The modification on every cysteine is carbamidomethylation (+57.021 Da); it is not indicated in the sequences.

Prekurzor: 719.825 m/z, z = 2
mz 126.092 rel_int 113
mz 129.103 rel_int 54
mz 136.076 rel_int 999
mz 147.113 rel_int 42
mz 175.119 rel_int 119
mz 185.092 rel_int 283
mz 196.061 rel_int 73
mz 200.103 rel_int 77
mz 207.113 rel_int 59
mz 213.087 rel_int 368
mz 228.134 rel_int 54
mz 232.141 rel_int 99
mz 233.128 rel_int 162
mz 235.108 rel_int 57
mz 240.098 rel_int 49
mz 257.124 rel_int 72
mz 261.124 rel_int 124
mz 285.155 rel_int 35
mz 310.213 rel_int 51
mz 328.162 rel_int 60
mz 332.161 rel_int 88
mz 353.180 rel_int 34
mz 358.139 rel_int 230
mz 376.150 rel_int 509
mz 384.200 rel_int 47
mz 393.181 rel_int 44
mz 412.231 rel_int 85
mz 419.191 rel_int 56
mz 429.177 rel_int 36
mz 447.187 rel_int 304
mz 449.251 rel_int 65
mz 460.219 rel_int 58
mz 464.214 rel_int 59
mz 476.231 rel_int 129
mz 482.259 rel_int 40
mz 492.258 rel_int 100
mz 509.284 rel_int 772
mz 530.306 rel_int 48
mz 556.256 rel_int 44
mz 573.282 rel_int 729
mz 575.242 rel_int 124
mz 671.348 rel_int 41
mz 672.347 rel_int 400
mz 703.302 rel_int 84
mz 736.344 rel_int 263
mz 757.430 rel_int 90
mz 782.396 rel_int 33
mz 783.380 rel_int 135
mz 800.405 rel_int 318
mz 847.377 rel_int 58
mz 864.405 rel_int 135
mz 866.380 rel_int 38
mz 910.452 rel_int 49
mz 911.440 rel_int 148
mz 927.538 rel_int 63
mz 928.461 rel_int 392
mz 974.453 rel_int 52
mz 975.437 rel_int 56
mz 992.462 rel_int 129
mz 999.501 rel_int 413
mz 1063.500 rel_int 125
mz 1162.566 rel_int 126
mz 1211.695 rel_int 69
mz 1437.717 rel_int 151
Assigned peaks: imm Y (136.076) | y1 (175.119) | a2 (185.092) | AQ internal (200.103) | YA-CO internal (207.113) | b2 (213.087) | y2 (232.141) | PY-CO internal (233.128) | YA internal (235.108) | QQ internal (257.124) | PY internal (261.124) | AQQ internal (328.162) | PYA internal (332.161) | b3-H2O (358.139) | b3 (376.150) | y4-CH4SO (412.231) | a4 (419.191) | b4-H2O (429.177) | b4 (447.187) | PYAQ internal (460.219) | y4 (476.231) | y5-CH4SO (509.284) | y5-NH3 (556.256) | y5 (573.282) | b5 (575.242) | y6-CH4SO (672.347) | b6 (703.302) | y6 (736.344) | y7-CH4SO (800.405) | y7-NH3 (847.377) | y7 (864.405) | y8-CH4SO (928.461) | y8-NH3 (975.437) | y8 (992.462) | y9-CH4SO (999.501) | y9 (1063.500) | y10-CH4SO (1162.566)
Candidate: DPYAQQYPPM(+15.99)GR (confidence 99%)
Modifications: oxidation on M10; Formula: C63H91N17O20S; Explained intensity: 82%; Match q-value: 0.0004; From protein: RNA-binding protein 4.1 isoform X1 (LOC118275408, A0A2H1V535); Protein positions: 266-277; Protein's organism: Spodoptera frugiperda; Observed mass: 1437.635 Da

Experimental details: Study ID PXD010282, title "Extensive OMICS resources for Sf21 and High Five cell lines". The study covers Spodoptera frugiperda and Trichoplusia ni. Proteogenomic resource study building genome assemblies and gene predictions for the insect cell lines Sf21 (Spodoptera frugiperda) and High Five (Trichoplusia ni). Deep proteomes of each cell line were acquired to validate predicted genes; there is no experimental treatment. The sample: strain: Sf21; material: cells; extract: tryptic peptides, high pH reversed-phase prefractionated; method: MaxQuant Andromeda peak list, HCD FTMS. Digestion enzyme: trypsin. Note that fragments of known charge are reported as if singly charged.